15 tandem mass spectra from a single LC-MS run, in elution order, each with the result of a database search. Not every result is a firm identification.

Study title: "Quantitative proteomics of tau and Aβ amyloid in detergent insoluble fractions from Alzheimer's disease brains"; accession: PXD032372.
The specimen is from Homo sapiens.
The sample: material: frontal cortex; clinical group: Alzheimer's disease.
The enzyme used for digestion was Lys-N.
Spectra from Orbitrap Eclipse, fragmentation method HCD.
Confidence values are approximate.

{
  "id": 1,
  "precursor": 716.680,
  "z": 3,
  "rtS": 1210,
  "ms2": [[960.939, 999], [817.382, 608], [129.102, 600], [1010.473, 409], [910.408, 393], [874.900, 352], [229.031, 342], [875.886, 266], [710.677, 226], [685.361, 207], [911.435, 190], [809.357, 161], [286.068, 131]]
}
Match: KVTADGEQTGQDAERTNTRA
Estimated probability: 90%
Observed mass: 2147.018 Da
Explained peaks: precursor-H2O+++ = 710.677; y15++ = 817.382; y16++ = 874.900; y17++ = 910.408; y18++ = 960.939; y19++ = 1010.473

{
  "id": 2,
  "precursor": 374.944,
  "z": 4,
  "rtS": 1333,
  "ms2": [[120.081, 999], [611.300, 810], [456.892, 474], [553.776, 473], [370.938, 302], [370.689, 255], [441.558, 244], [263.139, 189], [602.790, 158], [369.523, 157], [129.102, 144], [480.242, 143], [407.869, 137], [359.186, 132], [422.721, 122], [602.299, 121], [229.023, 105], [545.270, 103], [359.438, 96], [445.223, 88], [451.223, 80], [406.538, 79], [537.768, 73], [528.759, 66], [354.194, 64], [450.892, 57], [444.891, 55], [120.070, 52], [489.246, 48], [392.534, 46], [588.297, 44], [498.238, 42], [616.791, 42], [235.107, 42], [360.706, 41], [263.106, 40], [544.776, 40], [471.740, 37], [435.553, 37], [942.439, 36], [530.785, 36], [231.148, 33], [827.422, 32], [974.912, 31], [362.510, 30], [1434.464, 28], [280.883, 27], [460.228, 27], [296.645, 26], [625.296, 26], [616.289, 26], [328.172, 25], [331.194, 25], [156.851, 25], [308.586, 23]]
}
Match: KFDSSRDRNKPF
Estimated probability: 90%
Observed mass: 1495.747 Da
Explained peaks: imm F = 120.081; y2 = 263.139; y5++ = 331.194; b9+++ = 369.523; precursor-NH3++++ = 370.689; precursor-NH3++++ M+1 = 370.938; y10+++ = 407.869; y11+++ = 456.892; y9-NH3++ = 545.270; b9++ = 553.776; y10-H2O++ = 602.299; y10-NH3++ = 602.790; y10++ = 611.300

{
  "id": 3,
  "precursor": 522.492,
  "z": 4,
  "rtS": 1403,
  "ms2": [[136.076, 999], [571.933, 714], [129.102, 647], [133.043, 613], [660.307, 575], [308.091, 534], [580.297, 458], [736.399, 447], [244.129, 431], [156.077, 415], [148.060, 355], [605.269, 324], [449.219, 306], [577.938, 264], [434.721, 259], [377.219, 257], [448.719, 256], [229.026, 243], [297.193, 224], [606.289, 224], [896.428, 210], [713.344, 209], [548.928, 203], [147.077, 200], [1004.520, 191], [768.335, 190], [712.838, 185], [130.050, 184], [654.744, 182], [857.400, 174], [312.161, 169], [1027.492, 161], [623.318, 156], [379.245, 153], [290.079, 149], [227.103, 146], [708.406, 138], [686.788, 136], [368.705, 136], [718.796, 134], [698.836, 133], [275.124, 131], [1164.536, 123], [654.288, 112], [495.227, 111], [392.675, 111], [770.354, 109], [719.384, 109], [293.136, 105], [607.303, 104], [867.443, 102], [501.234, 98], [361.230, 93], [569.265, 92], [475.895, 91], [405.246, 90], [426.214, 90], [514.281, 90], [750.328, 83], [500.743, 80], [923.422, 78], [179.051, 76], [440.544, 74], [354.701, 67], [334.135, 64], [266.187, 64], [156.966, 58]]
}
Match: KTGTC(+57.02)GYC(+57.02)GLQFRQHHH
Estimated probability: 90%
Observed mass: 2085.939 Da
Explained peaks: imm C(cam) = 133.043; imm Y = 136.076; y1 = 156.077; y2-H2O = 275.124; y2 = 293.136; y10+++ = 440.544; y9++ = 580.297; b6 = 605.269; y10++ = 660.307; b7-H2O = 750.328; b7 = 768.335; y12++ = 770.354

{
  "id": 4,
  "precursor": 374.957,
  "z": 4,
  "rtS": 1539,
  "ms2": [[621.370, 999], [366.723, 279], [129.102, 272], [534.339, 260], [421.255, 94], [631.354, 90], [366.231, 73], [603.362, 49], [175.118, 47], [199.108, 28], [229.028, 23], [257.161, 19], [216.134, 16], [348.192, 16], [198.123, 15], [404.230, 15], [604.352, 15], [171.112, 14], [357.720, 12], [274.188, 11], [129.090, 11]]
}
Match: KRSSRSITC(+57.02)FVR
Estimated probability: 90%
Observed mass: 1495.799 Da
Explained peaks: y1 = 175.118; y2-NH3 = 257.161; y2 = 274.188; y3-NH3 = 404.230; y3 = 421.255

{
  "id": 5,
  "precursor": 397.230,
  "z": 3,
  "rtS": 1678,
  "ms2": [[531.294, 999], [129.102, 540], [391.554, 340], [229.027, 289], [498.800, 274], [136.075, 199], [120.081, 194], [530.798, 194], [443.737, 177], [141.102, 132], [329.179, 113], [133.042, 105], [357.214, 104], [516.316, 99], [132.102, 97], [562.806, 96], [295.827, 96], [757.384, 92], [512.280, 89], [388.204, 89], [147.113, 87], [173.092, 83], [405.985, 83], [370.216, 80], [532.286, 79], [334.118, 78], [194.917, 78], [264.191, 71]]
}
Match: no peptide assigned
Observed mass: 1188.668 Da

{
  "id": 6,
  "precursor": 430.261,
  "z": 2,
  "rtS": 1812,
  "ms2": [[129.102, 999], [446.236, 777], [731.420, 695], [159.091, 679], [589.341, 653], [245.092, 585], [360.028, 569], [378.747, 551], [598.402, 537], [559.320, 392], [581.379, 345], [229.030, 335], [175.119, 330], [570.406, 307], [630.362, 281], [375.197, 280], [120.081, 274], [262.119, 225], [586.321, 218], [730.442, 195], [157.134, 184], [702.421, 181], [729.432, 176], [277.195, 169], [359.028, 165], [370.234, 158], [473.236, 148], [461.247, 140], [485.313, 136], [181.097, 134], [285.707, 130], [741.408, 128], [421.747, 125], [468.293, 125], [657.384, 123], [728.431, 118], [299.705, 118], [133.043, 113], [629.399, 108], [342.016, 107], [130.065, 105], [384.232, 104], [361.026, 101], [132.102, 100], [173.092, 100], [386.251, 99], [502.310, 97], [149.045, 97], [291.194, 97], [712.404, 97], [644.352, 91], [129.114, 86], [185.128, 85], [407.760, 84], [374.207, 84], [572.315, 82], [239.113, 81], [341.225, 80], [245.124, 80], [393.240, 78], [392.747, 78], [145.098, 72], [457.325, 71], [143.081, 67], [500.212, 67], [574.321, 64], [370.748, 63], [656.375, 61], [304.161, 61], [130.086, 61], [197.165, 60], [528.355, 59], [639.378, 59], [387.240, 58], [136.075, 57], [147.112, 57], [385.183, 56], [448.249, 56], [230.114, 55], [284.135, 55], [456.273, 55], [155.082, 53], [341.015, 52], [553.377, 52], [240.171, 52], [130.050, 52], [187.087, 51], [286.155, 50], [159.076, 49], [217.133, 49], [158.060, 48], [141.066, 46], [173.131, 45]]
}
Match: KTRVIWG
Estimated probability: 95%
Observed mass: 858.507 Da
Explained peaks: imm R = 129.114; imm W = 159.091; y2 = 262.119; b5-NH3++ = 291.194; b5++ = 299.705; y3 = 375.197; b6-NH3++ = 384.232; b3 = 386.251; b6++ = 392.747; precursor-NH3++ = 421.747; a4 = 457.325; b4-NH3 = 468.293; b4 = 485.313; a5 = 570.406; b5-NH3 = 581.379; b5 = 598.402; y5 = 630.362; y6 = 731.420
Probably mixed in: KSAADLISQARK, 3+, precursor 429.92. Ions: y1 = 147.112; b5 = 473.236; y4 = 502.310; b6 = 586.321; y5 = 589.341; y6 = 702.421

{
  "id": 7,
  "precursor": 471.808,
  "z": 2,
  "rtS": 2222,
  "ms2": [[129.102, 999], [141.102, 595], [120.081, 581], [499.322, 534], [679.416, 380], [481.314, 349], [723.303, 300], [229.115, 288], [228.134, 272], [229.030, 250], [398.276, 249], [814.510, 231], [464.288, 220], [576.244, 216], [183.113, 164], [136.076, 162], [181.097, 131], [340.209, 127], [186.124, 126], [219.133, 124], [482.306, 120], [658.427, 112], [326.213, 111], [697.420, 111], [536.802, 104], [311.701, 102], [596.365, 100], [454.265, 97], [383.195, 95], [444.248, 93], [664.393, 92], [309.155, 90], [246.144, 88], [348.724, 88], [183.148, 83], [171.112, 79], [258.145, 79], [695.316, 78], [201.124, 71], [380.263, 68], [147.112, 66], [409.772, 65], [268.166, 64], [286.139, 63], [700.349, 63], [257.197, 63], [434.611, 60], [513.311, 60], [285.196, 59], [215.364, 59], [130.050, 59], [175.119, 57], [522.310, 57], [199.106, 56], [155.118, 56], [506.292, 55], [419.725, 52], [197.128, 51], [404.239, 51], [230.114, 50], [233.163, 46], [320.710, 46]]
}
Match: KGVLVRASL
Estimated probability: 40%
Other possibilities: KGVIELRK - 35%
More than one peptide fits the precursor and some of the fragments.
Observed mass: 941.601 Da
Explained peaks for the leading candidate: b2 = 186.124; y2-H2O = 201.124; y2 = 219.133; a3 = 257.197; b3-NH3 = 268.166; b3 = 285.196; y6-H2O++ = 320.710; b4-H2O = 380.263; b4 = 398.276; y6 = 658.427; y8 = 814.510

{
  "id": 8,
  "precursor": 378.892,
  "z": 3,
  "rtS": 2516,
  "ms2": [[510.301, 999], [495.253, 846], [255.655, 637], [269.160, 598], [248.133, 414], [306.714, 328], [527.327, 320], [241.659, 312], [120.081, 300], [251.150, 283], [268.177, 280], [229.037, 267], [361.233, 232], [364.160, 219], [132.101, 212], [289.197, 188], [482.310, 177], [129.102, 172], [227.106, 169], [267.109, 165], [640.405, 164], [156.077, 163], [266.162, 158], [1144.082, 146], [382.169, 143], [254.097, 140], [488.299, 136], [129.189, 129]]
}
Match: KRLELPEHL
Estimated probability: 90%
Observed mass: 1133.654 Da
Explained peaks: y1 = 132.101; y4++ = 248.133; y2-H2O = 251.150; b4-NH3++ = 255.655; internal EH = 267.109; b2-NH3 = 268.177; y2 = 269.160; internal PEH = 364.160; y4 = 495.253; b4-NH3 = 510.301; b4 = 527.327; b5 = 640.405

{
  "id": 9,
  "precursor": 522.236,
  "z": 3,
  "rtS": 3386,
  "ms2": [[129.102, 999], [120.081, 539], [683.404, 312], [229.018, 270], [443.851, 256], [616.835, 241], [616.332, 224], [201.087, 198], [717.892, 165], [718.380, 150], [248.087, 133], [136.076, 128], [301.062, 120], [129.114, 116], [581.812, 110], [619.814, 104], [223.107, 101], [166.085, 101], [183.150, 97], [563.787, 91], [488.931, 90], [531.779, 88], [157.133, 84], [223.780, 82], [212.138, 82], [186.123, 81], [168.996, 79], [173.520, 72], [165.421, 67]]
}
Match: not identified
Observed mass: 1563.686 Da

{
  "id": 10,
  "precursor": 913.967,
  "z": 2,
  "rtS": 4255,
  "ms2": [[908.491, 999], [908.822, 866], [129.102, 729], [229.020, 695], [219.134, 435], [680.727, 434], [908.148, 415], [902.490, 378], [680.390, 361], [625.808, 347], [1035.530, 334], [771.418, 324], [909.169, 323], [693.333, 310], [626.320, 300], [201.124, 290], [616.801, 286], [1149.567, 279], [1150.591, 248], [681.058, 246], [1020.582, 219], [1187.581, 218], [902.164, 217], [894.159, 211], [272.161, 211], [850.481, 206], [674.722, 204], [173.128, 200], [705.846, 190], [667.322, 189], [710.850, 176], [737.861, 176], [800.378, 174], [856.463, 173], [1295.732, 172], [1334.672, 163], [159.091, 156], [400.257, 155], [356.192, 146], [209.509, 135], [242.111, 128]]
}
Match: KTVAGGAWTYNTTSAVTV
Estimated probability: 90%
Observed mass: 1825.919 Da
Explained peaks: imm W = 159.091; y2-H2O = 201.124; y2 = 219.134; internal TVA = 272.161; b4 = 400.257; b12-H2O++ = 616.801; b12++ = 625.808; b14-H2O++ = 710.850; b8 = 771.418; b10 = 1035.530; b11 = 1149.567

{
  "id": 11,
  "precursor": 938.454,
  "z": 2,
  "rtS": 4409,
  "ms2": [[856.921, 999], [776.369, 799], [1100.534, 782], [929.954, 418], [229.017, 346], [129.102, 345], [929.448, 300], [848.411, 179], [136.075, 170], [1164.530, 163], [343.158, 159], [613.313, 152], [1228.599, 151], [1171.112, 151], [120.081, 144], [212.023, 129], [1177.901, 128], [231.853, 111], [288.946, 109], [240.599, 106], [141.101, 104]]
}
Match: (+42.01)-SVNVNRSVSDQFYRY
Estimated probability: 90%
Observed mass: 1874.893 Da
Explained peaks: imm F = 120.081; imm Y = 136.075; b3 = 343.158; y5 = 776.369; precursor-H2O++ = 929.448; precursor-NH3++ = 929.954; b10 = 1100.534; y9 = 1164.530; b11 = 1228.599

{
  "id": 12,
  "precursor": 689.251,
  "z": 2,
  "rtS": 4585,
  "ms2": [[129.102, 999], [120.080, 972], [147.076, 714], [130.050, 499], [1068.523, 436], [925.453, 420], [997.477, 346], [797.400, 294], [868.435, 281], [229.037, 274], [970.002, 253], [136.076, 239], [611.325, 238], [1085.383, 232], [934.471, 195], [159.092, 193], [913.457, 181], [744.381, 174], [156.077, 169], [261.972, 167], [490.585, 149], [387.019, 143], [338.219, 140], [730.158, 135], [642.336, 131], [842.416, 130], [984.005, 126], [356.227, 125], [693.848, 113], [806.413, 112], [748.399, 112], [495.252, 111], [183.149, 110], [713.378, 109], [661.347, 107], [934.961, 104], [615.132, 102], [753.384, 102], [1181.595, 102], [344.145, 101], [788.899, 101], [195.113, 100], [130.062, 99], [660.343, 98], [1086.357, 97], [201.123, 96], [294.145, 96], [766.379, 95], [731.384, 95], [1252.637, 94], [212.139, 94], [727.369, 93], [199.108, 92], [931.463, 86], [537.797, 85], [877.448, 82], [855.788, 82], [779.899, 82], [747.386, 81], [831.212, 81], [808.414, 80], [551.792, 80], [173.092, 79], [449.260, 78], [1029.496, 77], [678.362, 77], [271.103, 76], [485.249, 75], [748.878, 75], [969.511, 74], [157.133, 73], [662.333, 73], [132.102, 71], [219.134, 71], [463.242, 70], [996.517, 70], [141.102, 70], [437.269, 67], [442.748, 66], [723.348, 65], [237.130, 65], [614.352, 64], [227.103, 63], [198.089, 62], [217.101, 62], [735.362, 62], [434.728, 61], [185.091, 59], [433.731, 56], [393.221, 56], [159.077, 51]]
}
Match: unidentified
Observed mass: 1376.487 Da
Seems to contain ions of: KVQRAVC(+57.02)M(+15.99)LSNTTAIAEAWARLDH, 4+, precursor 690.10. Ions: y1 = 156.077; y2 = 271.103; b3 = 356.227; y5 = 611.325; y6 = 797.400; y9 = 1068.523; y11 = 1252.637

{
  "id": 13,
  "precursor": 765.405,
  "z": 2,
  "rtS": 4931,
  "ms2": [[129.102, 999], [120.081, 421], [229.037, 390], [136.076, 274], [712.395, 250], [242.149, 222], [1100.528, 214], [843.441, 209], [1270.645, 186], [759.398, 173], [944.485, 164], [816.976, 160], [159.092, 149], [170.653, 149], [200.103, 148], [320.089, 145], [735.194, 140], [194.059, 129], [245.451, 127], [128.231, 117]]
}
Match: KSPSAQLMEQVAQL
Estimated probability: 90%
Observed mass: 1528.795 Da
Explained peaks: y2-H2O = 242.149; b7 = 712.395; b8 = 843.441; b10 = 1100.528; b12 = 1270.645

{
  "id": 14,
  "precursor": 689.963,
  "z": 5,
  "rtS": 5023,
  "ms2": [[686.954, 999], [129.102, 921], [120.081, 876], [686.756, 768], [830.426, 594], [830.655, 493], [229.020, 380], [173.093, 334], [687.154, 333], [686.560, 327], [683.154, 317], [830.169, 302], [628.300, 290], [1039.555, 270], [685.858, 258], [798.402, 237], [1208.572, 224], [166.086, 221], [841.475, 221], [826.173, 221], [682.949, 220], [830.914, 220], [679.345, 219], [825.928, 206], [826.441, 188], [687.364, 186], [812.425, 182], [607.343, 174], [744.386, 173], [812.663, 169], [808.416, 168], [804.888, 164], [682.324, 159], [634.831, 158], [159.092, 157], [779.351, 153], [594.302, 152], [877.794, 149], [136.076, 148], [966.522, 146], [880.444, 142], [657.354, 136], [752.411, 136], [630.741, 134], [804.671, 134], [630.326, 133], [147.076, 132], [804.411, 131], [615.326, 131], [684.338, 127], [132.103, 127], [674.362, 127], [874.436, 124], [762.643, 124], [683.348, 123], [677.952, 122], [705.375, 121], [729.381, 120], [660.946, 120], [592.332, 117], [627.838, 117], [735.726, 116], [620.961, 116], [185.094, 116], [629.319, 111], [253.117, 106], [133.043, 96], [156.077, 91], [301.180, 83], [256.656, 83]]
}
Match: no confident match
Observed mass: 3444.779 Da

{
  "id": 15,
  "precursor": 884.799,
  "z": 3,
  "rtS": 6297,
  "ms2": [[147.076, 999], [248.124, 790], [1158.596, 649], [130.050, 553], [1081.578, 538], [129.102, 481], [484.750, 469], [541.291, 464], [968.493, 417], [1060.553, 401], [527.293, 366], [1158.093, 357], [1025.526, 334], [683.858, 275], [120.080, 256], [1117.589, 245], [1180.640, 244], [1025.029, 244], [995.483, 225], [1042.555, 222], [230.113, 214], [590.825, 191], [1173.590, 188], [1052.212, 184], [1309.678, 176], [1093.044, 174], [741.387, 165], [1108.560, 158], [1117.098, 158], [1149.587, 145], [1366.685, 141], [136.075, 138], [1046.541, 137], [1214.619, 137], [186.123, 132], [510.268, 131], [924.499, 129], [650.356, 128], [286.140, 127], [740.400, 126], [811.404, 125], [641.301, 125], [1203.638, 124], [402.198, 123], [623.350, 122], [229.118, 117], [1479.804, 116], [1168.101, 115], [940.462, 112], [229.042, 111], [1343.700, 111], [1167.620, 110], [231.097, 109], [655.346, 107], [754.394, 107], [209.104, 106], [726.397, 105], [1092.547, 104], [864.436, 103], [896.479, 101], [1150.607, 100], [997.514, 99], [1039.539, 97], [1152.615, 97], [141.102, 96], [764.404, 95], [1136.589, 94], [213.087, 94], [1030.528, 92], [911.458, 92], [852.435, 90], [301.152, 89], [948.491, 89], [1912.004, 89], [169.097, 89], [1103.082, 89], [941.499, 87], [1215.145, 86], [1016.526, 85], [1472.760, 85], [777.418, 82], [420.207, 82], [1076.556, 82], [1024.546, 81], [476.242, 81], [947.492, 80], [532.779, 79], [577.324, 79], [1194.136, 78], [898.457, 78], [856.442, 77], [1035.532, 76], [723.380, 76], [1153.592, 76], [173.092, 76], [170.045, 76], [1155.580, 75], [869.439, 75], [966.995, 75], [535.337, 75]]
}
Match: KISGNFLM(+15.99)EFQVKNVPSERIATQ
Estimated probability: 35%
Observed mass: 2651.375 Da
Explained peaks: imm F = 120.080; y1-NH3 = 130.050; y1 = 147.076; y2-H2O = 230.113; y2-NH3 = 231.097; y2 = 248.124; y3-H2O = 301.152; y13-H2O++ = 726.397; b17++ = 968.493; y20-H2O++ = 1153.592; b20-H2O++ = 1158.596; b20++ = 1167.620; b21-H2O++ = 1194.136